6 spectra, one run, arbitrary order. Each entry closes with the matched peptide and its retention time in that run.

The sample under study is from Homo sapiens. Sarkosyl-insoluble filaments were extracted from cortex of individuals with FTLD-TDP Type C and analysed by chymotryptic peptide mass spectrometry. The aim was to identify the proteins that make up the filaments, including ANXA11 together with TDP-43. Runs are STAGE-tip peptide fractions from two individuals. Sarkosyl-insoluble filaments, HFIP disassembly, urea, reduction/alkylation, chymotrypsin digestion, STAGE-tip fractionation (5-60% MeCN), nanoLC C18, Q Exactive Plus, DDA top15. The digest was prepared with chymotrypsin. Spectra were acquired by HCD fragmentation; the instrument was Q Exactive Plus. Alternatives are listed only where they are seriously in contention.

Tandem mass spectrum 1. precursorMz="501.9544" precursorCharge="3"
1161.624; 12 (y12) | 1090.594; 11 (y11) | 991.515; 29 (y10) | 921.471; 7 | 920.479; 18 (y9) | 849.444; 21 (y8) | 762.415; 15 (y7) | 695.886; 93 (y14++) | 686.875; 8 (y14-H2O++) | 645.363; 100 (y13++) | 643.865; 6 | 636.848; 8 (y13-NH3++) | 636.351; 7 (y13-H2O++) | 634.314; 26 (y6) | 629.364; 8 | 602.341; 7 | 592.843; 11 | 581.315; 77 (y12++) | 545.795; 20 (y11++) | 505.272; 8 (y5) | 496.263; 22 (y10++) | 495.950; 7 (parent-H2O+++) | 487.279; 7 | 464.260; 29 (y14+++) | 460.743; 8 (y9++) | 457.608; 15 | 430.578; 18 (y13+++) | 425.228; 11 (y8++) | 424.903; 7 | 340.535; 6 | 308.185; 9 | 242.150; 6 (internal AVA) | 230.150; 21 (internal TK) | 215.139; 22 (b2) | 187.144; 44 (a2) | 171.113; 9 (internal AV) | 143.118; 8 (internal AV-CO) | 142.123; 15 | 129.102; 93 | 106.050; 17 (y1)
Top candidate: ITKAVAASKERSGVS
Certainty: 0.99
RT: 13.1 min

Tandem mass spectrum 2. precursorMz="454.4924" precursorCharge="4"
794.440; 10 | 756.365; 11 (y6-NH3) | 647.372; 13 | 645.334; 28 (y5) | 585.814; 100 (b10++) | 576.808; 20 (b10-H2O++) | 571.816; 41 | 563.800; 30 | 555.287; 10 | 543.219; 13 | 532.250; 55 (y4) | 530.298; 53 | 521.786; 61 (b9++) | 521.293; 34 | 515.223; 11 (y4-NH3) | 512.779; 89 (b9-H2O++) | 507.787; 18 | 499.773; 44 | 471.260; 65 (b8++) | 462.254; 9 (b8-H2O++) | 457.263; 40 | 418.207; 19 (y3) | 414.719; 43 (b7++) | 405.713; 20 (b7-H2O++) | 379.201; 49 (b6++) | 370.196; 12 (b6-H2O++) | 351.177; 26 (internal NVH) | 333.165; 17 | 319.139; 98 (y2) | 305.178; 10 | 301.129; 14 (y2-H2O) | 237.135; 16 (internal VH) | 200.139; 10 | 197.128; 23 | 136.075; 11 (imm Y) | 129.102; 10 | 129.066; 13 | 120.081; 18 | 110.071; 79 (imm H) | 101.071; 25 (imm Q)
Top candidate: ELRSRDALTQINVHY
Certainty: 0.99
RT: 63.6 min

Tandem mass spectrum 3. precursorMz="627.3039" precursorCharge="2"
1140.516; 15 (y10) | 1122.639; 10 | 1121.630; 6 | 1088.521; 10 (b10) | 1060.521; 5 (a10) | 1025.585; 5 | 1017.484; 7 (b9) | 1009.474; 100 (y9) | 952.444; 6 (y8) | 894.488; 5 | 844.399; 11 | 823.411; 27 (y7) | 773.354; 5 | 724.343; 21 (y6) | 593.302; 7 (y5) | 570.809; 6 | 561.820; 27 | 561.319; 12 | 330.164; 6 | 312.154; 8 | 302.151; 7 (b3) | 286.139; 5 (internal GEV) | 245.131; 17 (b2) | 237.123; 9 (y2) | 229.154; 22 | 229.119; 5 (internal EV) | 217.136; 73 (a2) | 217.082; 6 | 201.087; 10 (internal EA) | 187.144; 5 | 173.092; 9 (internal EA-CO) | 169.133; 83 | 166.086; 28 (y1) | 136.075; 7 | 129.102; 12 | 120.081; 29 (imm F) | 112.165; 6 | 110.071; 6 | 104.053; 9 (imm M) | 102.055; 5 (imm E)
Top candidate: LMGEVMREAAF
Certainty: 0.99
RT: 85.6 min

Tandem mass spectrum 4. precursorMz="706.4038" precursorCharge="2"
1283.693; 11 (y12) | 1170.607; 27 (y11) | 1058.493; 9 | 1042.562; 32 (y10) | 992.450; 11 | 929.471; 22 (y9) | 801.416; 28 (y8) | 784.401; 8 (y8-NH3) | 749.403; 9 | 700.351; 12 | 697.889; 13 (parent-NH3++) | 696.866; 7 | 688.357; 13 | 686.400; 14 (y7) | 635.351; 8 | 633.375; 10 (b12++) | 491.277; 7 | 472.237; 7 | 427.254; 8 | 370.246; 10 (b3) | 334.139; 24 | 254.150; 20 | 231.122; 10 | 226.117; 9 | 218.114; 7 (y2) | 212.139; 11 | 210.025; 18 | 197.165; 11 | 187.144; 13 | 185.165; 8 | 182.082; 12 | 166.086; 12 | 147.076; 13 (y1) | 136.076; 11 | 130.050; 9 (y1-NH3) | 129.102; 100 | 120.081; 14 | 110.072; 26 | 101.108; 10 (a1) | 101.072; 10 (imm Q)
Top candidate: KIQLQDAGRIAAQ
Certainty: 0.99
RT: 47.5 min

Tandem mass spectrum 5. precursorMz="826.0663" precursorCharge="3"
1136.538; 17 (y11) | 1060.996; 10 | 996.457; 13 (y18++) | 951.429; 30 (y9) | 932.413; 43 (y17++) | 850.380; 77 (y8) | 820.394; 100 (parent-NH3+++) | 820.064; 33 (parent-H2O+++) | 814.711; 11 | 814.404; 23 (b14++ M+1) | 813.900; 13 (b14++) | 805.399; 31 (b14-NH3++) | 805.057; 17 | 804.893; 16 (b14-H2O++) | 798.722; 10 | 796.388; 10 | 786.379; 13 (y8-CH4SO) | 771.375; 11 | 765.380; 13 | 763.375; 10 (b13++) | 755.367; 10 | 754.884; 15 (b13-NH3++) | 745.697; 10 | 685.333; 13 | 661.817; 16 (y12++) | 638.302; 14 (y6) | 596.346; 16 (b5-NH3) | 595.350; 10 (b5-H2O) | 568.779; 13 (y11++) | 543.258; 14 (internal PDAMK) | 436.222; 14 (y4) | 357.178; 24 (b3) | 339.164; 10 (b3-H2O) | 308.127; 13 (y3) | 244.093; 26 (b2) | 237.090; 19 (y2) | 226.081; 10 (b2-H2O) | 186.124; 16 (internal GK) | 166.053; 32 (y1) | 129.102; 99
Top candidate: QDIKKPAEDEWGKTPDAMKAAM[Oxidation]
Certainty: 0.99
RT: 49.3 min

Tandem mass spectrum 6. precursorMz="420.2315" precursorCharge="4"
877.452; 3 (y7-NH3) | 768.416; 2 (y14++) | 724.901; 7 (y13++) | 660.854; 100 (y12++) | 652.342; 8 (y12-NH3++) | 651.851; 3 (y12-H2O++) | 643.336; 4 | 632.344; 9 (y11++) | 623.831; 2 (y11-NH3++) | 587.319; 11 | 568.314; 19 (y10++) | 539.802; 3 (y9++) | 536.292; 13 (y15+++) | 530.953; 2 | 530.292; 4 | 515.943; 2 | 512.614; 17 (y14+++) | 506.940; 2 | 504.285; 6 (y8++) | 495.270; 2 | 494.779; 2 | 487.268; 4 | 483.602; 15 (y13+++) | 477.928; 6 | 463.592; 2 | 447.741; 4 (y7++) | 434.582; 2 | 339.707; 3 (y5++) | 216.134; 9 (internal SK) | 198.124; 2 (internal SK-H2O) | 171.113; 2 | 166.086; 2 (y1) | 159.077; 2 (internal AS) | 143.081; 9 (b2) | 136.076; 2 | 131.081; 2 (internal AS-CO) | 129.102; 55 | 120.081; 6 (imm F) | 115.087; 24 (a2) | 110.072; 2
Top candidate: AASKGQGALSERLRSF
Certainty: 0.99
RT: 51.8 min